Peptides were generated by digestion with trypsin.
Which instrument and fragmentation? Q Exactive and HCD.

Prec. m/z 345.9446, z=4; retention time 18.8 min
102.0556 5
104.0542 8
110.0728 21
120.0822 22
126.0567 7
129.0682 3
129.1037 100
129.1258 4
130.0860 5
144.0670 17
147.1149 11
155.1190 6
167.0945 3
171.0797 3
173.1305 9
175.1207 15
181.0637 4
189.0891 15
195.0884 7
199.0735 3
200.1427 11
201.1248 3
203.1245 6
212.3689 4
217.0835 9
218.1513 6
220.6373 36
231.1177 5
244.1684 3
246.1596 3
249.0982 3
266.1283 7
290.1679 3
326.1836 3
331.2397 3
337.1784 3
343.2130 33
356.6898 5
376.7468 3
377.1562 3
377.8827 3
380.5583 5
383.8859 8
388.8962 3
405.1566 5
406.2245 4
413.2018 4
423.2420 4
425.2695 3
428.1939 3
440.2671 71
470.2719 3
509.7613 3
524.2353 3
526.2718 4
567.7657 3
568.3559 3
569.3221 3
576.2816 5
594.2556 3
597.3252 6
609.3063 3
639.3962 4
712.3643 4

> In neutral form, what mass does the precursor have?
From (m/z − 1.00728) × 4 we get 1379.749 Da.

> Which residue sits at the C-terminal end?
The residue is arginine (R).

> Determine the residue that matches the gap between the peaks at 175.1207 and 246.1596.
The spacing comes out at 71.0389. That corresponds to alanine (A), residue mass 71.0371.

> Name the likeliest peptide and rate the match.
#1 DTGHAFLAKPPAR | secure

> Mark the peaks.
H immonium 110.07, F immonium 120.08, internal GH-CO 167.09, y1 175.12, a2 189.09, internal GH 195.09, b2-H2O 199.07, internal AK 200.14, b2 217.08, y4 2+ 220.64, y2 246.16, internal GHA 266.13, y3-NH3 326.18, y3 343.21, y7 2+ 376.75, y11 3+ 388.90, y4-NH3 423.24, y4 440.27, y5 568.36, y6 639.40

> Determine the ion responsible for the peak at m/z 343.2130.
mz=343.2130; ion=y3; description=the last 3 residues (PAR), charge 1+

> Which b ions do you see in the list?
b2.

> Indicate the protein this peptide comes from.
Nuclear receptor corepressor 2 (NCOR2, Q9Y618), residues 1951 to 1963.

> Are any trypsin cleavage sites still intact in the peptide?
None.